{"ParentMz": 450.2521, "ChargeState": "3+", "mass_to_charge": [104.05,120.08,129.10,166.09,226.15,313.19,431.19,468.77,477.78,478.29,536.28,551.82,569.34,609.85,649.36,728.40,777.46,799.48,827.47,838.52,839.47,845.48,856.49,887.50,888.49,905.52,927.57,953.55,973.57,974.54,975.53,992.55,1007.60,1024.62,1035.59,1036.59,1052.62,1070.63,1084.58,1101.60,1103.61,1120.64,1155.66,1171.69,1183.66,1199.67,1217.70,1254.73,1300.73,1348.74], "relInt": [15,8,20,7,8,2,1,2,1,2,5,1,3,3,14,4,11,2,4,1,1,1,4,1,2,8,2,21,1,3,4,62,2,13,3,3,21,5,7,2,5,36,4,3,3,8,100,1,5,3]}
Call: MPKSQKLRDVF (99%)
Calculated monoisotopic mass: 1347.7333 Da
Precursor error: +0.9 ppm
Share of listed intensity explained: 70%
Peak identities: 104.05: imm(M), 120.08: imm(F), 166.09: y1, 226.15: PK internal, 313.19: PKS internal, 536.28: y4, 551.82: y9-H2O^2, 569.34: PKSQK internal, 649.36: y5, 777.46: y6, 887.50: y7-H2O, 888.49: y7-NH3, 905.52: y7, 974.54: y8-H2O, 975.53: y8-NH3, 992.55: y8, 1084.58: b9, 1103.61: y9-NH3, 1120.64: y9, 1155.66: a10, 1183.66: b10, 1217.70: y10, 1348.74: parent

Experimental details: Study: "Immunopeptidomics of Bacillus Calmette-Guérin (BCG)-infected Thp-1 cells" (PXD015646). Conditions of this sample: organism: Homo sapiens infected with Mycobacterium bovis BCG; strain: THP-1; material: macrophage-like cells (PMA-differentiated); treatment: infection with BCG-GFP; extract: HLA class I-bound peptides (W6/32 immunoprecipitation); fraction: pooled odd HPLC fractions. No protease was added before measurement. Instrument | Orbitrap Fusion Lumos.